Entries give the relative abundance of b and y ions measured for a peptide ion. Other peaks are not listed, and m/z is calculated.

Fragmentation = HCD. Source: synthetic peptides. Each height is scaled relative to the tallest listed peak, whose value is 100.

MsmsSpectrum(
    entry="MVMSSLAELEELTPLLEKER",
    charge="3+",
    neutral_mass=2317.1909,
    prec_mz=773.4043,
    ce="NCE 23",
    ions={175.119: (4, "y1"), 231.116: (37, "b2"), 362.157: (7, "b3"), 432.257: (2, "y3"), 449.189: (5, "b4"), 493.287: (1, "y8^2+"), 614.351: (2, "y10^2+"), 678.872: (1, "y11^2+"), 720.342: (6, "b7"), 735.414: (7, "y12^2+"), 799.935: (11, "y13^2+"), 835.454: (28, "y14^2+"), 884.520: (6, "y7"), 891.996: (14, "y15^2+"), 935.512: (19, "y16^2+"), 979.028: (48, "y17^2+"), 1044.548: (100, "y18^2+"), 1094.083: (11, "y19^2+")}
)

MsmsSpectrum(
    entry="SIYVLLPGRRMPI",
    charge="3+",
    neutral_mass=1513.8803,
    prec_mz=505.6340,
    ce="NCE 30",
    ions={132.102: (2, "y1"), 201.123: (8, "b2"), 229.155: (2, "y2"), 364.187: (3, "b3"), 413.739: (2, "y7^2+"), 470.281: (4, "y8^2+"), 526.823: (20, "y9^2+"), 576.358: (21, "y10^2+"), 657.889: (100, "y11^2+"), 826.472: (1, "y7")}
)

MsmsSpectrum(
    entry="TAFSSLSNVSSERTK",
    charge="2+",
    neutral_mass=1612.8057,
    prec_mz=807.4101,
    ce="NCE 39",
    ions={147.113: (8, "y1"), 173.092: (63, "b2"), 320.160: (20, "b3"), 404.262: (21, "y3"), 620.336: (18, "y5"), 707.368: (68, "y6"), 806.437: (22, "y7"), 920.480: (38, "y8"), 1007.512: (100, "y9"), 1120.596: (41, "y10"), 1207.628: (40, "y11"), 1294.660: (38, "y12"), 1441.728: (8, "y13")}
)

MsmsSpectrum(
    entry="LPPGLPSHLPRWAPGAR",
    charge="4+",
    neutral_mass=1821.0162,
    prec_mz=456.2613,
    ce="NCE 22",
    ions={175.119: (1, "y1"), 200.619: (1, "y4^2+"), 211.144: (10, "b2"), 308.197: (1, "b3"), 365.218: (1, "b4"), 387.553: (1, "y10^3+"), 400.227: (1, "b8^2+"), 400.230: (1, "y4"), 448.914: (3, "y12^3+"), 451.259: (1, "b12^3+"), 455.754: (8, "y8^2+"), 456.769: (10, "b9^2+"), 478.302: (1, "b5"), 486.609: (1, "y13^3+"), 505.616: (1, "y14^3+"), 512.296: (2, "y9^2+"), 537.967: (100, "y15^3+"), 570.318: (15, "y16^3+"), 580.825: (1, "y10^2+"), 624.341: (1, "y11^2+"), 672.868: (13, "y12^2+"), 729.410: (1, "y13^2+"), 757.921: (2, "y14^2+"), 806.447: (1, "y15^2+")}
)

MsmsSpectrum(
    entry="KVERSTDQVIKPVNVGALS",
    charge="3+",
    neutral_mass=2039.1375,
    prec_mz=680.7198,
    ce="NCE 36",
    ions={106.050: (32, "y1"), 219.134: (100, "y2"), 351.201: (18, "b6^2+"), 357.213: (7, "b3"), 408.714: (33, "b7^2+"), 472.743: (34, "b8^2+"), 522.278: (64, "b9^2+"), 578.820: (34, "b10^2+"), 642.867: (22, "b11^2+"), 691.394: (11, "b12^2+"), 740.928: (12, "b13^2+"), 756.425: (9, "y8"), 797.949: (24, "b14^2+"), 816.421: (58, "b7"), 847.483: (9, "b15^2+"), 875.994: (18, "b16^2+"), 911.513: (58, "b17^2+"), 944.480: (20, "b8"), 1043.548: (30, "b9"), 1156.632: (64, "b10"), 1284.727: (18, "b11")}
)